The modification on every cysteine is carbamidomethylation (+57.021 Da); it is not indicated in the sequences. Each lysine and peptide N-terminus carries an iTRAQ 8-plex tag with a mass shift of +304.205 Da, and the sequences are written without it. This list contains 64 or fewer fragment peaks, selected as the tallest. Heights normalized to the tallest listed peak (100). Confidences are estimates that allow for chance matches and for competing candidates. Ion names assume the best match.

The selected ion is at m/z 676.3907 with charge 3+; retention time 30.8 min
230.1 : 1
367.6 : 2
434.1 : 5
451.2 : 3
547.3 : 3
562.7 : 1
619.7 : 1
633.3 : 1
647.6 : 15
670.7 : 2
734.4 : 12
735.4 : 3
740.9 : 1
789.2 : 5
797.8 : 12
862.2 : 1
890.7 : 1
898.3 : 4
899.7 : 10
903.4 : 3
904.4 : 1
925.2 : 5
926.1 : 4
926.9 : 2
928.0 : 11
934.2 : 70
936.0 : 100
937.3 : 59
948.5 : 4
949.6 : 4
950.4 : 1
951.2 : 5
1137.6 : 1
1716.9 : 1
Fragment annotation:
mz,ion
434.1,b1
451.2,y1
547.3,b2
647.6,b8^2+
734.4,y3
735.4,y3 M+1
797.8,y10^2+
903.4,b5
904.4,b5 M+1
1137.6,b7
Interpretation: ELELNFSRPWK, 0.90
PTMs: only the fixed ones; Molecular formula: C80[13C]14H147N23[15N]2O24; Mass error: +2.0 ppm; Explained intensity: 17%; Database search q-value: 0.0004; Source protein: Lysine--tRNA ligase, cytoplasmic (KRS1, P15180); Neutral mass: 2026.150 Da; Residues whose order the peaks leave open: E3-N5, F6-S7, P9-W10

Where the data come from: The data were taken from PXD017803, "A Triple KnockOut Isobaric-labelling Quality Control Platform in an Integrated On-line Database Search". Material from Saccharomyces cerevisiae was analysed. Enzymatic digestion was performed using trypsin. Peptides were fragmented with CID. Fragments were measured at unit resolution, so match them within 0.5 m/z.